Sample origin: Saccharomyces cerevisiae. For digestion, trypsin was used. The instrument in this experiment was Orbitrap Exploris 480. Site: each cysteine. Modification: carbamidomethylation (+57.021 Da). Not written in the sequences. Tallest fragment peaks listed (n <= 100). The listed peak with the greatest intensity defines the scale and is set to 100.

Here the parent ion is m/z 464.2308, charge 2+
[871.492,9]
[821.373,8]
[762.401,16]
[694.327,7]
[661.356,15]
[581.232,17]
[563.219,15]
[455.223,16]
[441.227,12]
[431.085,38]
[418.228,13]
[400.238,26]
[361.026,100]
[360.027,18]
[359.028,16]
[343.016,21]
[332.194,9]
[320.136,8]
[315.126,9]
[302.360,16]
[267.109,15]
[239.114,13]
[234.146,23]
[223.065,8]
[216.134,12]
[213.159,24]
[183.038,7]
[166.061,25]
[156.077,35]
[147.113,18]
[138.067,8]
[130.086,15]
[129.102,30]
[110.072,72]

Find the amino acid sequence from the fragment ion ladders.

The precursor appears at m/z 464.2308 with charge 2+; its neutral mass is 926.447 Da.

Here is the y series, read from the C-terminus and starting from water plus a proton (19.018):
y1 147.113: +128.095 = K
y2 234.146: +87.033 = S
y? 661.356: +427.210 = a stretch that the mass alone does not identify
y? 762.401: +101.045 = T
From the last y ion to the intact peptide (MH+): 165.05 = H with the terminal +27.99

Start at 1.007 (a proton) and follow the b series from the N-terminus:
b1 166.061: +165.054 = H with the terminal +27.99
b2 267.109: +101.048 = T
b? 581.232: +314.123 = possibly Q + W
Going from the last b ion to the whole peptide (MH+ minus water): 328.21 = a stretch that the mass alone does not identify

Given the precursor mass, the b ion at 581.232 and the y ion at 234.146 break bonds that are 113.08 apart: L/I

Result: (fo)-HT(314.123 Da)LSK, incomplete where a mass is shown. Leu and Ile weigh the same, so both are written L.

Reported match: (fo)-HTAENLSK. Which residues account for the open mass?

314.123: AEN, 314.123 by calculation
Calculated mass 926.446 Da; observed 926.447 Da.

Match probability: 0.85
Peak assignments: 110.07 is immonium H, 129.10 is y1-H2O, 166.06 is b1, 234.15 is y2, 147.11 is y1, 581.23 is b5, 455.22 is parent-H2O^2, 762.40 is y7, 661.36 is y6, 267.11 is b2, 563.22 is b5-H2O, 130.09 is y1-NH3, 239.11 is a2, 216.13 is y2-H2O, 138.07 is a1, 320.14 is b3-H2O